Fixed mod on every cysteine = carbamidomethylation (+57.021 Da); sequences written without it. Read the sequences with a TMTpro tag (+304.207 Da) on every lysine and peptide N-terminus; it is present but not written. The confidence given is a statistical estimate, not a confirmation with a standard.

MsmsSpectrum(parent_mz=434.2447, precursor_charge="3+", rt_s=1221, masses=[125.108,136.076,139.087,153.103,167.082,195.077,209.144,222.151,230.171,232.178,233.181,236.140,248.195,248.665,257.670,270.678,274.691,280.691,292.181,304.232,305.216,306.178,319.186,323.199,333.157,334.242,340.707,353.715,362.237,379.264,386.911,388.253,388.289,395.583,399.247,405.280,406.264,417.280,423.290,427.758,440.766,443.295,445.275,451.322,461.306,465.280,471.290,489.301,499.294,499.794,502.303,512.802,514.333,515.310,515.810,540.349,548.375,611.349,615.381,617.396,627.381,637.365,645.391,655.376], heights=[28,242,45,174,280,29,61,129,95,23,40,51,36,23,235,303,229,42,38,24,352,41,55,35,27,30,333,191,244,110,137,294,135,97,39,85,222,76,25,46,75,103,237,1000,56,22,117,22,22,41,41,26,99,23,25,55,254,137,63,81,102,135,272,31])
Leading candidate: GGSCSPK
Conf.: 0.75
Competing matches: anything else (prob. 0.25)
Observed mass: 1299.712 Da
Interpreted peaks: y2++ = 274.691 | whole tag = 305.216 | a1 = 334.242 | b1 = 362.237 | y1 = 451.322 | y2 = 548.375 | y3-H2O = 617.396

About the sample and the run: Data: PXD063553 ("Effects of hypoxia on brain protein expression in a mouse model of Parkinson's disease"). The material is from Mus musculus. Sample details: strain: C57BL/6J; material: substantia nigra; extract: phosphopeptide enrichment (Fe-NTA); method: TMTpro multiplex, Orbitrap LC-MS/MS; mixed conditions: alpha-synuclein monomer or preformed fibril injection, normoxia (21% oxygen) or hypoxia (11% oxygen). Digestion protease: trypsin. The method of fragmentation was HCD.